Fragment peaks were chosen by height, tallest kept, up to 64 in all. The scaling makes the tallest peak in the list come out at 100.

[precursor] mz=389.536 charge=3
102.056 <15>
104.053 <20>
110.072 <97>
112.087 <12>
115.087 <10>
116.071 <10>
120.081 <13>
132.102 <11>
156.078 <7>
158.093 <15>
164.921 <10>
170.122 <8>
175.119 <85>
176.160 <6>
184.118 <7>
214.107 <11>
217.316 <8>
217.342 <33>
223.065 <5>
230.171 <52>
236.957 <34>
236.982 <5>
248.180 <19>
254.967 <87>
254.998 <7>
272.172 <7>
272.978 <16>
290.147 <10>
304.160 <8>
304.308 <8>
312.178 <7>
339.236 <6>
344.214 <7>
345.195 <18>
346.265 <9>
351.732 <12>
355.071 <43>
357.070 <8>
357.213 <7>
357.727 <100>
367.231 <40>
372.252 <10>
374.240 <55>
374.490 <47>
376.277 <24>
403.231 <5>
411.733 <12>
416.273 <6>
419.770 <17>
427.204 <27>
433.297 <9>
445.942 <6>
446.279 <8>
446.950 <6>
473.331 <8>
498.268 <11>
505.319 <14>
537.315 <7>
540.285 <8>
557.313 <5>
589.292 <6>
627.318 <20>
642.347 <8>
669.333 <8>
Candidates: {"(tmt)-HMEIHDR": "99%"}
PTMs: a TMT 6/10/11-plex tag on the N-terminus
Calculated monoisotopic mass: 1165.5865 Da
Bond coverage: 6 of 6
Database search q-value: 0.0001
Protein: Zinc finger and BTB domain-containing protein 48 (Zbtb48, G3V777)
Neutral mass: 1165.586 Da
Annotated peaks: imm(E) at 102.056; imm(M) at 104.053; imm(H) at 110.072; imm(R-NH3) at 112.087; y1-NH3 at 158.093; y1 at 175.119; b1^2 at 184.118; y3^2 at 214.107; whole tag at 230.171; y2 at 290.147; a1 at 339.236; b1 at 367.231; y3 at 427.204; b2 at 498.268; y4 at 540.285; b3 at 627.318; y5 at 669.333

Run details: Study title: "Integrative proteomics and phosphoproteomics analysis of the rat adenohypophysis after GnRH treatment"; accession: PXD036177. The sample was obtained from Rattus norvegicus. Sample details: material: adenohypophysis; multiplexed conditions: negative control and GnRH (gonadorelin) treated. Cleavage enzyme: trypsin. Instrument = Q Exactive HF; fragmentation = HCD.